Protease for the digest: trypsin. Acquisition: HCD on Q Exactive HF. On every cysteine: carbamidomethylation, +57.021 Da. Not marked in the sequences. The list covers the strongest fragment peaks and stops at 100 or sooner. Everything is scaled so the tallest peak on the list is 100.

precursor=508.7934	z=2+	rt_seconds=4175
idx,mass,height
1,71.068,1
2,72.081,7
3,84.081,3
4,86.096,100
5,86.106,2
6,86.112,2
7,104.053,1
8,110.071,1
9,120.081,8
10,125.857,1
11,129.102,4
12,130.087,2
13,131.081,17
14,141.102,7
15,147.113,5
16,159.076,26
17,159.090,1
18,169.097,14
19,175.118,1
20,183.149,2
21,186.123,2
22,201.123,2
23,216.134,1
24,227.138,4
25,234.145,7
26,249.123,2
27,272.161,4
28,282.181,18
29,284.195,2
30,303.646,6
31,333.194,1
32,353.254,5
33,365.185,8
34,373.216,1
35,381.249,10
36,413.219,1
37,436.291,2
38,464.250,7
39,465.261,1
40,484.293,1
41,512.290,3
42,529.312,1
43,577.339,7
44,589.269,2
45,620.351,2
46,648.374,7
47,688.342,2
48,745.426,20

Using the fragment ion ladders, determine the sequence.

The precursor has m/z 508.7934 and charge 2+, which gives a neutral mass of 1015.572 Da.

Here is the y series, read from the C-terminus and starting from water plus a proton (19.018):
y1 147.113: +128.095 = K
y2 234.145: +87.032 = S
y3 365.185: +131.040 = M
y4 464.250: +99.065 = V
y5 577.339: +113.089 = L/I
y6 648.374: +71.035 = A
y7 745.426: +97.052 = P
From the last y ion to the whole peptide (MH+): 271.15 = an open gap

Take a proton (1.007) as the start and read the b series from the N-terminus:
b2 159.076: +158.069 = a gap consistent with A + S, or G + T
b3 272.161: +113.085 = L/I

What the steps support is <gap 158.069>LPALVMSK; they leave the rest open. Each L may be isoleucine.

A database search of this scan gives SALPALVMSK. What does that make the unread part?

SA accounts for the 158.069 gap (calc. 158.069).
Total: 1015.574 Da calculated, 1015.572 Da from the precursor.

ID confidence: 99%
Ions assigned:
72.081	imm. V
84.081	imm. K-NH3
86.096	imm. L/I
104.053	imm. M
129.102	y1-H2O
130.087	y1-NH3
131.081	a2
141.102	int(PA-CO)
147.113	y1
159.076	b2
169.097	int(PA)
216.134	y2-H2O
234.145	y2
272.161	b3
282.181	int(ALP)
284.195	int(ALV)
365.185	y3
373.216	y7^2+
381.249	int(PALV)
464.250	y4
512.290	int(PALVM)
577.339	y5
648.374	y6
745.426	y7